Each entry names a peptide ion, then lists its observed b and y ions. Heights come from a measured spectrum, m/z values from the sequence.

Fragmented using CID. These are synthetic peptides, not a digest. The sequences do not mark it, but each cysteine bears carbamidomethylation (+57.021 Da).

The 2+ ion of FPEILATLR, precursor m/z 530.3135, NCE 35
175.119(2.0) [y(1)], 245.128(13.0) [b(2)], 288.203(4.0) [y(2)], 374.171(18.0) [b(3)],
389.251(16.0) [y(3)], 456.779(100.0) [y(8) 2+], 460.288(42.0) [y(4)], 487.255(19.0) [b(4)],
573.372(55.0) [y(5)], 600.339(12.0) [b(5)], 671.376(6.0) [b(6)], 686.456(29.0) [y(6)],
815.499(44.0) [y(7)], 885.508(2.0) [b(8)], 912.551(6.0) [y(8)]

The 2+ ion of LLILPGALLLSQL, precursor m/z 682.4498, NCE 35
227.175(9.0) [b(2)], 260.160(1.0) [y(2)], 340.259(28.0) [b(3)], 347.193(7.0) [y(3)],
453.344(32.0) [b(4)], 460.277(6.0) [y(4)], 550.396(1.0) [b(5)], 573.361(15.0) [y(5)],
607.418(3.0) [b(6)], 791.539(18.0) [b(8)], 814.503(1.0) [y(8)], 904.623(10.0) [b(9)],
911.556(100.0) [y(9)], 1017.707(15.0) [b(10)], 1024.640(14.0) [y(10)], 1104.739(3.0) [b(11)],
1232.798(1.0) [b(12)]

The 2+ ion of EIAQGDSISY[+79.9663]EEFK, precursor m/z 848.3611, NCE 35
294.181(7.0) [y(2)], 314.171(3.0) [b(3)], 423.224(5.0) [y(3)], 442.230(6.0) [b(4)],
498.210(4.0) [y(7) 2+], 499.251(4.0) [b(5)], 541.726(4.0) [y(8) 2+], 552.266(19.0) [y(4)],
599.239(2.0) [y(9) 2+], 614.278(8.0) [b(6)], 627.750(6.0) [y(10) 2+], 691.779(45.0) [y(11) 2+],
701.310(8.0) [b(7)], 727.298(100.0) [y(12) 2+], 783.840(18.0) [y(13) 2+], 795.296(48.0) [y(5)],
814.394(25.0) [b(8)], 882.328(81.0) [y(6)], 901.426(11.0) [b(9)], 995.412(22.0) [y(7)],
1082.444(35.0) [y(8)], 1144.456(4.0) [b(10)], 1197.471(15.0) [y(9)], 1254.493(72.0) [y(10)],
1273.498(2.0) [b(11)], 1382.551(2.0) [y(11)], 1402.541(6.0) [b(12)], 1453.588(9.0) [y(12)],
1549.609(15.0) [b(13)], 1566.672(3.0) [y(13)]

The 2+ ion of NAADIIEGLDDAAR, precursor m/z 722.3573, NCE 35
246.156(4.0) [y(2)], 257.124(4.0) [b(3)], 317.193(13.0) [y(3)], 372.151(19.0) [b(4)],
423.701(1.0) [y(8) 2+], 432.220(26.0) [y(4)], 485.235(33.0) [b(5)], 547.247(42.0) [y(5)],
598.320(33.0) [b(6)], 629.817(3.0) [y(12) 2+], 660.331(16.0) [y(6)], 665.336(2.0) [y(13) 2+],
717.353(17.0) [y(7)], 727.362(3.0) [b(7)], 784.384(6.0) [b(8)], 846.395(95.0) [y(8)],
897.468(22.0) [b(9)], 959.479(100.0) [y(9)], 1012.495(8.0) [b(10)], 1072.563(20.0) [y(10)],
1127.521(4.0) [b(11)], 1187.590(27.0) [y(11)], 1198.559(6.0) [b(12)], 1258.627(12.0) [y(12)],
1269.596(6.0) [b(13)]

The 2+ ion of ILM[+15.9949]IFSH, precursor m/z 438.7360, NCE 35
156.077(2.0) [y(1)], 227.175(25.0) [b(2)], 243.109(4.0) [y(2)], 325.652(11.0) [y(5) 2+],
374.211(16.0) [b(3)], 382.194(22.0) [y(6) 2+], 390.177(13.0) [y(3)], 487.295(4.0) [b(4)],
503.261(32.0) [y(4)], 634.363(2.0) [b(5)], 650.297(100.0) [y(5)], 763.381(9.0) [y(6)]

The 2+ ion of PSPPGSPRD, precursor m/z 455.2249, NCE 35
185.092(2.0) [b(2)], 314.656(2.0) [y(6) 2+], 363.182(100.0) [y(7) 2+], 406.698(2.0) [y(8) 2+],
628.305(4.0) [y(6)], 725.358(5.0) [y(7)]

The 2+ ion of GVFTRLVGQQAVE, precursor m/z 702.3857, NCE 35
247.129(3.0) [y(2)], 318.166(1.0) [y(3)], 387.237(1.0) [b(7) 2+], 415.748(2.0) [b(8) 2+],
446.225(9.0) [y(4)], 479.777(2.0) [b(9) 2+], 500.283(7.0) [y(9) 2+], 543.806(8.0) [b(10) 2+],
550.807(6.0) [y(10) 2+], 561.314(3.0) [b(5)], 574.283(5.0) [y(5)], 579.325(63.0) [b(11) 2+],
624.341(4.0) [y(11) 2+], 628.859(100.0) [b(12) 2+], 631.305(24.0) [y(6)], 673.875(3.0) [y(12) 2+],
674.398(10.0) [b(6)], 730.373(4.0) [y(7)], 773.467(42.0) [b(7)], 830.488(7.0) [b(8)],
843.457(2.0) [y(8)], 958.547(20.0) [b(9)], 999.558(1.0) [y(9)], 1086.605(8.0) [b(10)],
1157.643(14.0) [b(11)]

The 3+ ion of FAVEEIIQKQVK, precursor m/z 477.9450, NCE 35
147.113(1.0) [y(1)], 219.113(21.0) [b(2)], 315.700(1.0) [y(5) 2+], 318.181(3.0) [b(3)],
372.242(2.0) [y(6) 2+], 374.240(1.0) [y(3)], 428.784(8.0) [y(7) 2+], 447.224(2.0) [b(4)],
493.306(4.0) [y(8) 2+], 502.335(2.0) [y(4)], 557.827(21.0) [y(9) 2+], 576.266(2.0) [b(5)],
593.827(1.0) [b(10) 2+], 607.361(100.0) [y(10) 2+], 630.393(1.0) [y(5)], 643.361(36.0) [b(11) 2+],
689.350(2.0) [b(6)], 743.477(2.0) [y(6)]

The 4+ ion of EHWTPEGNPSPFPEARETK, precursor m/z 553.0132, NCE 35
248.160(1.0) [y(2)], 267.109(1.0) [b(2)], 302.674(4.0) [y(5) 2+], 358.857(2.0) [y(9) 3+],
390.669(3.0) [b(6) 2+], 415.722(2.0) [y(7) 2+], 419.180(4.0) [b(7) 2+], 420.219(77.0) [y(11) 3+],
453.188(6.0) [b(3)], 458.233(8.0) [y(12) 3+], 476.201(39.0) [b(8) 2+], 477.241(16.0) [y(13) 3+],
489.256(2.0) [y(8) 2+], 520.255(2.0) [y(14) 3+], 524.728(5.0) [b(9) 2+], 533.304(5.0) [y(4)],
537.783(62.0) [y(9) 2+], 568.244(11.0) [b(10) 2+], 581.299(7.0) [y(10) 2+], 586.288(2.0) [y(16) 3+],
629.825(100.0) [y(11) 2+], 648.315(3.0) [y(17) 3+], 651.289(1.0) [b(5)], 654.631(2.0) [b(17) 3+],
686.846(5.0) [y(12) 2+], 688.313(2.0) [b(18) 3+], 690.304(1.0) [b(12) 2+], 694.001(2.0) [y(18) 3+],
715.357(11.0) [y(13) 2+], 780.331(9.0) [b(6)], 837.353(2.0) [b(7)], 838.871(1.0) [b(15) 2+],
916.921(1.0) [b(16) 2+], 951.396(11.0) [b(8)]

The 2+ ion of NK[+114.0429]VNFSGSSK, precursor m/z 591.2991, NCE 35
234.145(3.0) [y(2)], 321.177(3.0) [y(3)], 357.188(43.0) [b(2)], 378.198(9.0) [y(4)],
402.704(1.0) [b(6) 2+], 413.209(1.0) [y(8) 2+], 431.214(2.0) [b(7) 2+], 456.257(56.0) [b(3)],
465.230(13.0) [y(5)], 474.730(2.0) [b(8) 2+], 518.246(3.0) [b(9) 2+], 534.278(67.0) [y(9) 2+],
570.299(11.0) [b(4)], 612.299(15.0) [y(6)], 717.368(5.0) [b(5)], 726.342(61.0) [y(7)],
804.400(6.0) [b(6)], 825.410(100.0) [y(8)], 861.421(2.0) [b(7)], 948.453(3.0) [b(8)],
1035.485(4.0) [b(9)]